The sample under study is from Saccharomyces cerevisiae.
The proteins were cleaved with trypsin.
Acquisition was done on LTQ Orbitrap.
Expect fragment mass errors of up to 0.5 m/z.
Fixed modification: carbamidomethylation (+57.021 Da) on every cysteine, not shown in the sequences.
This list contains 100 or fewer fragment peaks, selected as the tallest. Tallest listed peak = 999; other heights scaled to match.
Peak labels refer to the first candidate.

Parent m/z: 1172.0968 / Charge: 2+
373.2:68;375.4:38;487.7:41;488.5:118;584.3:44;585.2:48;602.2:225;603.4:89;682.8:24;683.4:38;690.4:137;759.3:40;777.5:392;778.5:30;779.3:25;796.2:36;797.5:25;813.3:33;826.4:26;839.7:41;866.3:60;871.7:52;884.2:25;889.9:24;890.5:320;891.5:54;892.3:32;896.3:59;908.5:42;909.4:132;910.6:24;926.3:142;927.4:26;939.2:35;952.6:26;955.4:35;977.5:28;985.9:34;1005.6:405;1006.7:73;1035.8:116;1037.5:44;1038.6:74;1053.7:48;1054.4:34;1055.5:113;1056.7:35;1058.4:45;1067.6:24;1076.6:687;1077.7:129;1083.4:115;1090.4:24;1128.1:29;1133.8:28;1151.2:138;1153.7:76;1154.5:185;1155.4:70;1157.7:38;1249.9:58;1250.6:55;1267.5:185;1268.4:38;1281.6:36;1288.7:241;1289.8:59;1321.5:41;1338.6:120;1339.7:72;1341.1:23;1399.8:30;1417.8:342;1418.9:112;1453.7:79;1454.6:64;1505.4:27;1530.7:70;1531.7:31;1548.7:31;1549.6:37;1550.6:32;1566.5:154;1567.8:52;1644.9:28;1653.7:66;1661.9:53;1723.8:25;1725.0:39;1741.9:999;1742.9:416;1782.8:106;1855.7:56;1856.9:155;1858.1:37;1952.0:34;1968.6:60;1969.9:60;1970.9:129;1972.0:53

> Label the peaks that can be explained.
mz,ion
488.5,y4
690.4,y6
777.5,y7
890.5,y8
1005.6,y9
1076.6,y10
1288.7,y12
1417.8,y13
1530.7,y14
1644.9,y15
1741.9,y16
1856.9,y17
1970.9,y18
1035.8,y19²⁺
373.2,b3
602.2,b5
813.3,b7
926.3,b8
1055.5,b9
1267.5,b11
1338.6,b12
1453.7,b13
1566.5,b14
1653.7,b15
759.3,y7-H2O
1157.7,y11-H2O
1399.8,y13-H2O
1083.4,y20-H2O²⁺
584.3,b5-H2O
796.2,b7-NH3
908.5,b8-H2O
909.4,b8-NH3
1037.5,b9-H2O
1038.6,b9-NH3
1250.6,b11-NH3
1548.7,b14-H2O
1952.0,b18-NH3
778.5,y7+i
891.5,y8+i
910.6,b8-NH3+i
927.4,b8+i
1006.7,y9+i
1056.7,b9+i
1077.7,y10+i
1268.4,b11+i
1289.8,y12+i
1339.7,b12+i
1418.9,y13+i
1454.6,b13+i
1531.7,y14+i
1742.9,y16+i
1972.0,y18+i

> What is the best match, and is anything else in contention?
CLVNDPNIEIVADLSSDILSR
P(correct): 0.99
Other candidates: none in contention